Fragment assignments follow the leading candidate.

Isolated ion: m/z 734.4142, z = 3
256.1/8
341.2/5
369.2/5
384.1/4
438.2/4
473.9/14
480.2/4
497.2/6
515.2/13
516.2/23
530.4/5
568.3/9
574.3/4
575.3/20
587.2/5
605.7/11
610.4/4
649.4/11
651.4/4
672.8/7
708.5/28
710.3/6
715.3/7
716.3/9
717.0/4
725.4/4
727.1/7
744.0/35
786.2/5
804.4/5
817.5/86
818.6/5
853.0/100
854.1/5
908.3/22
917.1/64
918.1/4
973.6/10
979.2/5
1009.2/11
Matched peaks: 610.4 y3 +YAK[TMT6plex]; 804.4 y5 +GH; 438.2 y6 2+ +A; 473.9 y7 2+ +A; 530.4 y8 2+ +I; 708.5 y11 2+ +DQL; 744.0 y12 2+ +A; 817.5 y13 2+ +F; 853.0 y14 2+ +A; 917.1 y15 2+ +Q; 973.6 y16 2+ +L; 649.4 y16 3+; 1009.2 y17 2+ +A; 256.1 b3 +IAA; 369.2 b4 +L; 497.2 b5 +Q; 568.3 b6 +A; 715.3 b7 +F; 515.2 b10 2+ +ADQ; 480.2 b5-NH3; 341.2 a4
Assignment: IAALQAFADQLIAAGHYAK[TMT6plex]
Match probability: 99%
Next best: none in contention
Calculated monoisotopic mass: 2200.2207 Da; Mass error: +0.0 ppm; Cleavages seen: 13 of 18; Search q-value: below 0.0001; Protein: Spectrin alpha chain, non-erythrocytic 1 (SPTAN1, Q13813); Location: 1501-1519; Observed mass: 2200.221 Da

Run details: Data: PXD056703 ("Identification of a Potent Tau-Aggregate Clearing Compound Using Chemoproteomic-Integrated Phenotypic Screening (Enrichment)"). The sample originates from Homo sapiens. Chemoproteomic target identification for a tau-aggregate clearing compound: SH-SY5Y cells were treated with photoaffinity/alkyne probe compounds with or without excess competitor compound, and probe-labelled proteins were enriched and quantified by TMT multiplexing. The study aims to find the protein targets (e.g. ER thioredoxin-domain proteins) that mediate tau aggregate clearance. The sample: strain: SH-SY5Y; material: cell lysate; extract: streptavidin enrichment of probe-labelled proteins. Enzyme used for proteolysis: trypsin. The spectra come from Orbitrap Fusion Lumos, and fragmentation was by CID. Fragment tolerance: 0.5 m/z.